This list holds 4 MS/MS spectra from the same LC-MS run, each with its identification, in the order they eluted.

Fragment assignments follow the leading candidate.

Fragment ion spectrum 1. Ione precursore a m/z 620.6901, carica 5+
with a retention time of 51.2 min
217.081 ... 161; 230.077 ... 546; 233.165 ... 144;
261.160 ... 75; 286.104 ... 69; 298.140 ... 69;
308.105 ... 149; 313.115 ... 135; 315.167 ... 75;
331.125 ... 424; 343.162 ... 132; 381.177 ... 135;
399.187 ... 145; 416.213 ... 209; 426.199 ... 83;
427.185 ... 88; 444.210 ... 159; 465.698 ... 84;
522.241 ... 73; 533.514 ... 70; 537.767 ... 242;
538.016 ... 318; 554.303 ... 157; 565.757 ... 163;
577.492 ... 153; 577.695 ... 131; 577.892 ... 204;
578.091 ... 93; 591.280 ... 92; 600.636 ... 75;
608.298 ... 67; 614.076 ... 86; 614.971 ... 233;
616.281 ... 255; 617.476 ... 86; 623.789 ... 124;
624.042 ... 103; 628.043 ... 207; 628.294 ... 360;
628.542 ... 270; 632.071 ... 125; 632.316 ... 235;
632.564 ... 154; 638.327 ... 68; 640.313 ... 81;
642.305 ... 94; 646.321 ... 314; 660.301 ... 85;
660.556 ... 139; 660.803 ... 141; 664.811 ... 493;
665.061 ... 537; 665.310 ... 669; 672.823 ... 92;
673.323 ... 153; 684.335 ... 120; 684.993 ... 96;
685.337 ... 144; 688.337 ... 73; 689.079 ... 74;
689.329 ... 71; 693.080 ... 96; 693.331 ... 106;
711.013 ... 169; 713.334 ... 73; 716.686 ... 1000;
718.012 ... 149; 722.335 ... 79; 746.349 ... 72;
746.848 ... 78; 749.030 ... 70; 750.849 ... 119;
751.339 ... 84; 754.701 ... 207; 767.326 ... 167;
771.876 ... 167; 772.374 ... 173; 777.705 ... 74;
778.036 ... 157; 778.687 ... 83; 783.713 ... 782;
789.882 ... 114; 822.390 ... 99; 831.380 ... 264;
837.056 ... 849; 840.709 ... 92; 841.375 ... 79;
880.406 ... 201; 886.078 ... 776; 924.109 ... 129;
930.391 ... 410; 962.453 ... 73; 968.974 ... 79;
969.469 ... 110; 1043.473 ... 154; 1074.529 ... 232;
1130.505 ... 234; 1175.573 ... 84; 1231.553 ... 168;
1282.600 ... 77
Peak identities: 767.326 is y6 | 930.391 is y7 | 465.698 is y7++ | 1043.473 is y8 | 522.241 is y8++ | 1130.505 is y9 | 565.757 is y9++ | 1231.553 is y10 | 616.281 is y10++ | 672.823 is y11++ | 771.876 is y13++ | 822.390 is y14++ | 600.636 is y15+++ | 968.974 is y16++ | 646.321 is y16+++ | 684.335 is y17+++ | 1074.529 is y18++ | 716.686 is y18+++ | 754.701 is y19+++ | 783.713 is y20+++ | 837.056 is y21+++ | 886.078 is y22+++ | 217.081 is b2 | 331.125 is b3 | 444.210 is b4 | 591.280 is b5 | 313.115 is b3-H2O | 426.199 is b4-H2O | 427.185 is b4-NH3 | 416.213 is a4 | 230.077 is internal-N(deam)N | 233.165 is internal-IF-CO | 261.160 is internal-IF | 308.105 is internal-FC(cam) | 343.162 is internal-N(deam)NI | 772.374 is y13++ iso1 | 969.469 is y16++ iso1
Peptide call: TN(deam)NIFC(cam)SNPNHRTPTLTSIYC(cam)RGC(cam)SK
Reliability: 95%
Theoretical neutral mass: 3098.4121 Da | Matched intensity: 50%

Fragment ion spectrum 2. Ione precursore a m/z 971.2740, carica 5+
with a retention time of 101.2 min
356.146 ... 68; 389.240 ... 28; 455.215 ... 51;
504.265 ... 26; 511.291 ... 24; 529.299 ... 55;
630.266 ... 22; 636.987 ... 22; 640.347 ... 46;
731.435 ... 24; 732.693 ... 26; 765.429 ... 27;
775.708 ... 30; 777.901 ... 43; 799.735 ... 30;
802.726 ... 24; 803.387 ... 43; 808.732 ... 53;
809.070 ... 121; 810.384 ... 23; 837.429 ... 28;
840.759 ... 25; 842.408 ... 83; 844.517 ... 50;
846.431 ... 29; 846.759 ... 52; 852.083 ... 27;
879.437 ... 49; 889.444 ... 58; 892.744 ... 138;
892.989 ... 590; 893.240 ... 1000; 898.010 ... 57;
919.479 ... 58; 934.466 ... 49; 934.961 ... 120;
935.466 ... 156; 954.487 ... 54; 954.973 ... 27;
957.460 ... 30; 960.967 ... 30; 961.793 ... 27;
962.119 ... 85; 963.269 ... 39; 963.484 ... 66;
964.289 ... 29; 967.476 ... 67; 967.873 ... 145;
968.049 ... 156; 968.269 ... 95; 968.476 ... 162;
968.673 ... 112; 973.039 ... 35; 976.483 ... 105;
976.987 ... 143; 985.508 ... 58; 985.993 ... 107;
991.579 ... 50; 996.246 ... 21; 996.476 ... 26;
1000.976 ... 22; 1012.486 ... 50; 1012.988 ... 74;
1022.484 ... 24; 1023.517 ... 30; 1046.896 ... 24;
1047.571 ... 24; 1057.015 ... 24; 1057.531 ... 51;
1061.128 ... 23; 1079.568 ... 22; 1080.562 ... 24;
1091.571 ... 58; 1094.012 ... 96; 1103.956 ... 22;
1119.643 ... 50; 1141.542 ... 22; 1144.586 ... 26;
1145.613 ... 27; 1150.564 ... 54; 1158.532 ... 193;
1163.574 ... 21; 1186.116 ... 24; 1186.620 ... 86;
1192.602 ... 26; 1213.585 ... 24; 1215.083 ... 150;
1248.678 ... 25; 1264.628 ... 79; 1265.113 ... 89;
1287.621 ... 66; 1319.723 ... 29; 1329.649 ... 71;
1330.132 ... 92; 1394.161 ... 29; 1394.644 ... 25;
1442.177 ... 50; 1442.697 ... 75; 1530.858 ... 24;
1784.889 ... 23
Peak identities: 389.240 is y3 | 504.265 is y4 | 810.384 is y12++ | 1012.486 is y16++ | 1094.012 is y17++ | 1158.532 is y18++ | 1215.083 is y19++ | 1264.628 is y20++ | 1442.177 is y23++ | 961.793 is y23+++ | 630.266 is b5 | 777.901 is b13++ | 842.408 is b14++ | 934.961 is b16++ | 985.508 is b17++ | 732.693 is b19+++ | 775.708 is b20+++ | 808.732 is b21+++ | 846.431 is b22+++ | 889.444 is b23+++ | 996.476 is b26+++ | 1287.621 is y10-NH3 | 976.483 is b17-H2O++ | 976.987 is b17-NH3++ | 967.873 is precursor-NH3^5 | 356.146 is internal-PEE | 455.215 is internal-PEEV | 809.070 is b21+++ iso1 | 846.759 is b22+++ iso1 | 935.466 is b16++ iso1 | 962.119 is y23+++ iso1 | 1012.988 is y16++ iso1
Peptide call: WGRDDIENIAREVEGKTPEEVIEYSAVFWERC(cam)NELQDIEK
Reliability: 90%
Theoretical neutral mass: 4851.3086 Da | Matched intensity: 34%

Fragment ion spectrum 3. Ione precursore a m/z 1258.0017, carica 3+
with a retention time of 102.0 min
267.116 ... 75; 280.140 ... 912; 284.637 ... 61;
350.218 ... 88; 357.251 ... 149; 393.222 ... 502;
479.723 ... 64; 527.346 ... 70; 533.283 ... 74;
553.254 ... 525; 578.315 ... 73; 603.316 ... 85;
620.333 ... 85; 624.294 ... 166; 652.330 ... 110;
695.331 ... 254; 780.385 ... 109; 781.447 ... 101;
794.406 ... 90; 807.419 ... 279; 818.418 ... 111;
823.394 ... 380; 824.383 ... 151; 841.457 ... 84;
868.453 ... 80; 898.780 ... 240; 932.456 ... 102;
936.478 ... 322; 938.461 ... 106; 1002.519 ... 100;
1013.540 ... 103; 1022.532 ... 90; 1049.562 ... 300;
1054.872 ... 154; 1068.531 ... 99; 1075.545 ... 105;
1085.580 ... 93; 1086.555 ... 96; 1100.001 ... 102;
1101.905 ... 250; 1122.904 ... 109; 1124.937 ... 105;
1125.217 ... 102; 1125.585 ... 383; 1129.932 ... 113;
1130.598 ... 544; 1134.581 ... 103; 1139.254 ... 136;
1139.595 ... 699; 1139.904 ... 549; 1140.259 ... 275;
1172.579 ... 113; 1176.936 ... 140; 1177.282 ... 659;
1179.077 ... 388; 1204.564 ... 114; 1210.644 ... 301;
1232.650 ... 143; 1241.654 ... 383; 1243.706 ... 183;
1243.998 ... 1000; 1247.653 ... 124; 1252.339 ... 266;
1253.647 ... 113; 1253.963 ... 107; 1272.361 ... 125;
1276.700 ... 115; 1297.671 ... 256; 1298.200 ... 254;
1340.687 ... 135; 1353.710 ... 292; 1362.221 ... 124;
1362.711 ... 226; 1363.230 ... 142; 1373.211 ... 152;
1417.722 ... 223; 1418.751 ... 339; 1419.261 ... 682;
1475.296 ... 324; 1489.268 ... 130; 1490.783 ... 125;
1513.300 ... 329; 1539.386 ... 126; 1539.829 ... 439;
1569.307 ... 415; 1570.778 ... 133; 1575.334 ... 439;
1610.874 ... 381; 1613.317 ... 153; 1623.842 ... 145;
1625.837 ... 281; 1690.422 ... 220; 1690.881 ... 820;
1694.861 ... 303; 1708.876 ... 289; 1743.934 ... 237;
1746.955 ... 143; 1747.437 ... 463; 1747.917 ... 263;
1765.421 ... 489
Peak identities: 357.251 is y3 | 527.346 is y5 | 1241.654 is y21++ | 1298.200 is y22++ | 1362.221 is y23++ | 1418.751 is y24++ | 1475.296 is y25++ | 1746.955 is y30++ | 1210.644 is y31+++ | 280.140 is b2 | 393.222 is b3 | 553.254 is b4 | 624.294 is b5 | 695.331 is b6 | 823.394 is b7 | 936.478 is b8 | 1049.562 is b9 | 1747.917 is b15 | 1125.585 is y19-NH3++ | 1232.650 is y21-H2O++ | 1353.710 is y23-NH3++ | 1252.339 is precursor-NH3+++ | 1419.261 is y24++ iso1
Peptide call: (carb)-VHLC(cam)AAQLLQLTNLEHDVYERLTNLQEGIIPK
Reliability: 90%
Theoretical neutral mass: 3770.9778 Da | Matched intensity: 31%

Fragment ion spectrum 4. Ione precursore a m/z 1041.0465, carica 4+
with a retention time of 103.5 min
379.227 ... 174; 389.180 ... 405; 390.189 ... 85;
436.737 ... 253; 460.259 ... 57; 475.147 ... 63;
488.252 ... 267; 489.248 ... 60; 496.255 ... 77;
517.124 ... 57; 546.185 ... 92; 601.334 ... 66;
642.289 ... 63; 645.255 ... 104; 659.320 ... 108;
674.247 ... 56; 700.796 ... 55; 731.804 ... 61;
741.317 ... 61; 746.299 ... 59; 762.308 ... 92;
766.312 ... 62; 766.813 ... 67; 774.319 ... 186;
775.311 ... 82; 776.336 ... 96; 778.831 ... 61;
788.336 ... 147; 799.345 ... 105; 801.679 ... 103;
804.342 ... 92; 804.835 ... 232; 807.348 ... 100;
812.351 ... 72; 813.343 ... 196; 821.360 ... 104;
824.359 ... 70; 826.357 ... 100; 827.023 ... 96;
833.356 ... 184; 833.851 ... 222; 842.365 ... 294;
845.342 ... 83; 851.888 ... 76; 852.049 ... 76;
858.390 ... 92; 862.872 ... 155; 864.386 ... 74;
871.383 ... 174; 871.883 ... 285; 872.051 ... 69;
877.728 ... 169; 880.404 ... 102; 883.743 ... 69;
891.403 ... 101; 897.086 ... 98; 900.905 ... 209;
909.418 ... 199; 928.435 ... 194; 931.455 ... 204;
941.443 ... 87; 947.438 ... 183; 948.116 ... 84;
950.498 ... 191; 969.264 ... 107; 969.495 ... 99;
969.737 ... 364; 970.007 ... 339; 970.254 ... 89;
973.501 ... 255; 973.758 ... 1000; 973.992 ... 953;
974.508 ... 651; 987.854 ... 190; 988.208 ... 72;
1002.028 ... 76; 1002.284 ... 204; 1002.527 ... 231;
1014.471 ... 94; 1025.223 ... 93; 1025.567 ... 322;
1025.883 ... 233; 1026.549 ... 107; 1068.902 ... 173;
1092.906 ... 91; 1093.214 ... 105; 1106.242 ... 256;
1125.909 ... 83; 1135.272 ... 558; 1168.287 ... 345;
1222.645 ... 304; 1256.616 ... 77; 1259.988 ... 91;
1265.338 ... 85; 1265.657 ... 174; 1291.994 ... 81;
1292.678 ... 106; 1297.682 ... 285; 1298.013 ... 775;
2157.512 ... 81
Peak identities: 379.227 is y7++ | 436.737 is y8++ | 1025.223 is y28+++ | 1106.242 is y30+++ | 1135.272 is y31+++ | 1168.287 is y32+++ | 1222.645 is y33+++ | 1265.338 is y34+++ | 1297.682 is y35+++ | 496.255 is b4 | 659.320 is b5 | 969.495 is y9-H2O | 642.289 is b5-NH3 | 941.443 is b8-H2O | 1298.013 is y35+++ iso1
Peptide call: (carb)-NLPQYVSNELLEEAFSVFGQVERAVVIVDDRGRPSGK
Reliability: 90%
Theoretical neutral mass: 4160.1291 Da | Matched intensity: 21%

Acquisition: Species of origin: Homo sapiens. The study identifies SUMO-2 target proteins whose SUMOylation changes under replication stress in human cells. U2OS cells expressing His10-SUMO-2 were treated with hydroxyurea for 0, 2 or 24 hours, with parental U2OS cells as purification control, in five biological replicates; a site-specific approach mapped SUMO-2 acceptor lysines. Experimental condition: strain: U2OS; treatment: hydroxyurea; time: 24 h; extract: His10-SUMO-2 conjugate purification (denaturing). enzyme=trypsin. The technique used to fragment the peptides was HCD.